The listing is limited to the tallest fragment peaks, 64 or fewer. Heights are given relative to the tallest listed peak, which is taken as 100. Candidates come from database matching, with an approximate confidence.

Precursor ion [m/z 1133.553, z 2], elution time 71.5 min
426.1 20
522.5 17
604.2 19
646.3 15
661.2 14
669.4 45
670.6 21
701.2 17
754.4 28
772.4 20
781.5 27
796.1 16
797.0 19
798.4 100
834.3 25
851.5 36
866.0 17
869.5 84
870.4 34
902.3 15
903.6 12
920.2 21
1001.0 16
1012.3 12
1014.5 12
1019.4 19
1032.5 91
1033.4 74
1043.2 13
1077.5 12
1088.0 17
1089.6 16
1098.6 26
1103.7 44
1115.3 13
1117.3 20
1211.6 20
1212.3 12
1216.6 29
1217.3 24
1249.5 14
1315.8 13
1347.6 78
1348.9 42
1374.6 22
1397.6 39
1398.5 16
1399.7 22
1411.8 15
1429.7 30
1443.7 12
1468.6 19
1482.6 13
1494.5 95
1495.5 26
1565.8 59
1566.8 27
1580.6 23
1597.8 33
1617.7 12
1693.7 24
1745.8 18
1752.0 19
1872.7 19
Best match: SLDLSGQAFDEAYAEFQQLK(+6) (confidence 99%)
Modified residues: a heavy SILAC label on K20; Molecular formula: C95[13C]6H150N24O35; Calculated mass: 2265.0897 Da; Intensity explained: 56%; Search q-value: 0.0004; Protein: Myomesin 2 (Myom2, Q14BI5); Protein positions: 1315-1334; Taxon: Mus musculus; Measured neutral mass: 2265.091 Da; Order taken from the database: S1-G6, D10-E11, Q17-K20
Matched peaks:
426.1 20 ?
522.5 17 y4
604.2 19 ?
646.3 15 ?
661.2 14 ?
669.4 45 y5
670.6 21 y5 iso1
701.2 17 b7
754.4 28 b8-18
772.4 20 b8
781.5 27 y6-17
796.1 16 ?
797.0 19 ?
798.4 100 y6
834.3 25 ?
851.5 36 y7-18
866.0 17 ?
869.5 84 y7
870.4 34 y7 iso1
902.3 15 ?
903.6 12 ?
920.2 21 ?
1001.0 16 ?
1012.3 12 ?
1014.5 12 y8-18
1019.4 19 ?
1032.5 91 y8
1033.4 74 y8 iso1
1043.2 13 ?
1077.5 12 ?
1088.0 17 ?
1089.6 16 ?
1098.6 26 ?
1103.7 44 y9
1115.3 13 ?
1117.3 20 ?
1211.6 20 ?
1212.3 12 ?
1216.6 29 b12-18
1217.3 24 ?
1249.5 14 ?
1315.8 13 ?
1347.6 78 y11
1348.9 42 ?
1374.6 22 ?
1397.6 39 b13
1398.5 16 b13 iso1
1399.7 22 ?
1411.8 15 ?
1429.7 30 ?
1443.7 12 ?
1468.6 19 b14
1482.6 13 ?
1494.5 95 ?
1495.5 26 ?
1565.8 59 y13
1566.8 27 y13 iso1
1580.6 23 b15-17
1597.8 33 b15
1617.7 12 ?
1693.7 24 y14
1745.8 18 ?
1752.0 19 ?
1872.7 19 ?

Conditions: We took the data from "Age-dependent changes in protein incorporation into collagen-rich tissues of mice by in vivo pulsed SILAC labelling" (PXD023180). The sample comes from Mus musculus. Sample conditions: treatment: pulsed SILAC heavy lysine diet. Protease: trypsin. Precursor fragmentation: CID. Fragments were measured at unit resolution, so match them within 0.5 m/z.